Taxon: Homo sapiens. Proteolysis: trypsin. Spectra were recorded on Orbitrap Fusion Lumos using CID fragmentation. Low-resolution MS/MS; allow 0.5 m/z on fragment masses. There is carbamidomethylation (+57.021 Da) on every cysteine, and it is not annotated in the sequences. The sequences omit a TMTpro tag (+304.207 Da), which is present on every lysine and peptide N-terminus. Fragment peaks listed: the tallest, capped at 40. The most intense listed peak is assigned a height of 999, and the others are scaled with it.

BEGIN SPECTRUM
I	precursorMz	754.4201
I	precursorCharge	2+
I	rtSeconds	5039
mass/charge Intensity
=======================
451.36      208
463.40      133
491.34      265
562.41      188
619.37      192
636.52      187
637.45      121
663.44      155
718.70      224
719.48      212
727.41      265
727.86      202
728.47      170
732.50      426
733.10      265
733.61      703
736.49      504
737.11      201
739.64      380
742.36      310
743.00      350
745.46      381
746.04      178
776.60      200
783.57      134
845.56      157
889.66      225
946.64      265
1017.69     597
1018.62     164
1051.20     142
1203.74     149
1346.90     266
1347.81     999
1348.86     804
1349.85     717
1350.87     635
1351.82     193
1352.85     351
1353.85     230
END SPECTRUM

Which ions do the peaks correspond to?
  463.40 a1
  491.34 b1
  562.41 y4 or b2
  619.37 y5
  663.44 b3
  732.50 y6
  745.46 precursor-H2O++
  776.60 b4
  845.56 y7
  889.66 b5
  946.64 y8 or b6
  1017.69 y9
  1018.62 y9 iso1

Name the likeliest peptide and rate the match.
* WATIIGQCVR (confidence 99%)

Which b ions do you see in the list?
b1, b3, b4 and b5.

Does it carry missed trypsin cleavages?
Count: 0.

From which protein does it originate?
Serine protease FAM111A (FAM111A, Q96PZ2), residues 400 to 409.

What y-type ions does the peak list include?
y5, y6, y7 and y9.